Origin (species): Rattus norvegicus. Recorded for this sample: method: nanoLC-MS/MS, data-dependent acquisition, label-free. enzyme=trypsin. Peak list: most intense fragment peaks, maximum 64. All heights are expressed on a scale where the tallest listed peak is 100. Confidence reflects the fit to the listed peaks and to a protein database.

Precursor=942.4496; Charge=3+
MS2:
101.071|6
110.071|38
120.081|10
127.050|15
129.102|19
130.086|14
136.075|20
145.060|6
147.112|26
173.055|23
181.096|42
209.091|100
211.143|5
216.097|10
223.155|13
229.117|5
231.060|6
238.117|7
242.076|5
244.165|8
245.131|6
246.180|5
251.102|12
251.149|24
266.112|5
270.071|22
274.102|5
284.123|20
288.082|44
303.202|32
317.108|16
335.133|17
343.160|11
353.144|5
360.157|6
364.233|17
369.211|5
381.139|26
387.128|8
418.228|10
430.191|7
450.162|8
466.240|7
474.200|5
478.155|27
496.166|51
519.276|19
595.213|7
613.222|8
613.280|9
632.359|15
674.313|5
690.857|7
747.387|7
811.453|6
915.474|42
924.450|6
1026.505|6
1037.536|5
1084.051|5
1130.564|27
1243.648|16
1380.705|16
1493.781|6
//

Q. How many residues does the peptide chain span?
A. Residue count: 26.

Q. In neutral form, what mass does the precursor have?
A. 2824.327 Da, where the mass equals 3 times (m/z − 1.00728).

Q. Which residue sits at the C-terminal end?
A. Lysine [K].

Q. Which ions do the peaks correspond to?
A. imm(Q) 101.07, imm(H) 110.07, y1-H2O+ 129.10, y1-NH3+ 130.09, imm(Y) 136.08, int GD-CO 145.06, y1+ 147.11, int GD 173.06, a2+ 181.10, b2+ 209.09, int SQ 216.10, int LH-CO 223.16, int DL 229.12, int DD 231.06, a3+ 238.12, int LM 245.13, y2+ 246.18, int YS 251.10, int LH 251.15, b3+ 266.11, int TDG 274.10, int PAD 284.12, int GDD 288.08, y3+ 303.20, int SND 317.11, int NDL 343.16, a4+ 353.14, int DLM 360.16, int LLH 364.23, b4+ 381.14, y4+ 418.23, int SNDL 430.19, int HLSQ 466.24, int NDLM 474.20, b5-H2O+ 478.16, b5+ 496.17, y5+ 519.28, int PADITD 613.28, y6+ 632.36, y13++ 690.86, y7+ 747.39, y9+ 915.47, y10-NH3+ 1026.51, y20++ 1084.05, y11+ 1130.56, y12+ 1243.65, y13+ 1380.71, y14+ 1493.78

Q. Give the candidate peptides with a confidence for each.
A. [-17.0265]-QPGDDYSNDLMLLHLSQPADITDGVK (99%)

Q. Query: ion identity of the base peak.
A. At m/z 209.091 the ion is b2+, which denotes the first 2 residues (QP), charge 1+.

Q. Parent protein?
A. Kallikrein-1 (Ngfg, P00758), residues 112 to 137 (not unique: other genes encoding it, 1).